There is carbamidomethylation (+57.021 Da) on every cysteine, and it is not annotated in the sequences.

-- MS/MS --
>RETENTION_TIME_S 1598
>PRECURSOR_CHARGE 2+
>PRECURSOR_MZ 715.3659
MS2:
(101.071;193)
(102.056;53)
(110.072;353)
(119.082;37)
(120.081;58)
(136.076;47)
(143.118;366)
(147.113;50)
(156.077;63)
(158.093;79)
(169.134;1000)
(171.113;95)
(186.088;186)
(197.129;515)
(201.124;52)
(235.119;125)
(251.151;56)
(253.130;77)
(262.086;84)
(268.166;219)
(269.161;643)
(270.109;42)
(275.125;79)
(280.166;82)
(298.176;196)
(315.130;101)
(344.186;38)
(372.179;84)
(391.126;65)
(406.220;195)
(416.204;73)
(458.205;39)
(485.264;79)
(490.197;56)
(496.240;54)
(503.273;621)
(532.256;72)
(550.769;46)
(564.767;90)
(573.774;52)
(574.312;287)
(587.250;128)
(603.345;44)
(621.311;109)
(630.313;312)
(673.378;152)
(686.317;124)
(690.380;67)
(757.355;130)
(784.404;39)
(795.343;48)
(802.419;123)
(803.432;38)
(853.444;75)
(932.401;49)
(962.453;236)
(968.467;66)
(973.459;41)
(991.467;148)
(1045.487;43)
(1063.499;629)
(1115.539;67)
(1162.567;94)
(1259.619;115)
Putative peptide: GLPVTCEVAPHHL (very high)
Chemical formula: C63H100N18O18S
Protein's organism: Homo sapiens
Termini: one end was not made by the enzyme
Residues the ladder does not order: G1-L2, H12-L13
Peak identities: 169.134 -> internal-PV-CO, 269.161 -> y2, 1063.499 -> y9, 503.273 -> y4, 197.129 -> internal-PV, 143.118 -> a2, 110.072 -> immonium H, 630.313 -> y11²⁺, 574.312 -> y5, 962.453 -> y8, 268.166 -> b3, 298.176 -> internal-PVT, 406.220 -> y3, 673.378 -> y6, 757.355 -> b7, 587.250 -> internal-PVTCE, 235.119 -> internal-PH, 686.317 -> internal-PVTCEV, 802.419 -> y7, 1259.619 -> y11, 621.311 -> y11-H2O²⁺, 171.113 -> b2, 1162.567 -> y10, 372.179 -> internal-PHH, 262.086 -> internal-TC, 280.166 -> internal-PVT-H2O, 275.125 -> internal-HH, 485.264 -> y4-H2O, 532.256 -> y9²⁺, 391.126 -> internal-TCE, 490.197 -> internal-VTCE, 251.151 -> y2-H2O, 102.056 -> immonium E, 201.124 -> internal-VT, 1045.487 -> y9-H2O, 458.205 -> internal-PVTC, 784.404 -> y7-H2O

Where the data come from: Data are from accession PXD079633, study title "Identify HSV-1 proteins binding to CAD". The sample is from Homo sapiens. Recorded for this sample: strain: HEK293T; material: cell lysate; genotype: overexpression of Flag-tagged CAD; treatment: HSV-1 infection. The sample was digested using trypsin. Instrument: Q Exactive; fragmentation: HCD.